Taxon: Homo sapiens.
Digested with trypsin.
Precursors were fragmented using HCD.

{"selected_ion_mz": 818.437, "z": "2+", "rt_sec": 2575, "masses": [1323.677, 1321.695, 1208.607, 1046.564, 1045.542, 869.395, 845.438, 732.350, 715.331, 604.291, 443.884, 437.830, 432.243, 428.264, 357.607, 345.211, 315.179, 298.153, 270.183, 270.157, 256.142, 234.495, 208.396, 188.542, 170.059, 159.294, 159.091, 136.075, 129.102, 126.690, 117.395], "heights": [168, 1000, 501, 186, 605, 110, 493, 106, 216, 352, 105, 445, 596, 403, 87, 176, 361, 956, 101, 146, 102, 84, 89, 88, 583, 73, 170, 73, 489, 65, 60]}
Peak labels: 345.211 is y3, 432.243 is y4, 604.291 is y6, 732.350 is y7, 845.438 is y8, 1045.542 is y10, 1208.607 is y11, 1321.695 is y12, 315.179 is b2, 428.264 is b3, 129.102 is y1-H2O, 298.153 is b2-NH3, 136.075 is immonium Y, 159.091 is immonium W
Leading candidate: WKLYSILQGDSPTK
Confidence: secure, 99%
Modifications: none; Formula: C76H118N18O22; Observed mass: 1634.859 Da; Order taken from the database: W1-K2, S5-I6, G9-D10, P12-K14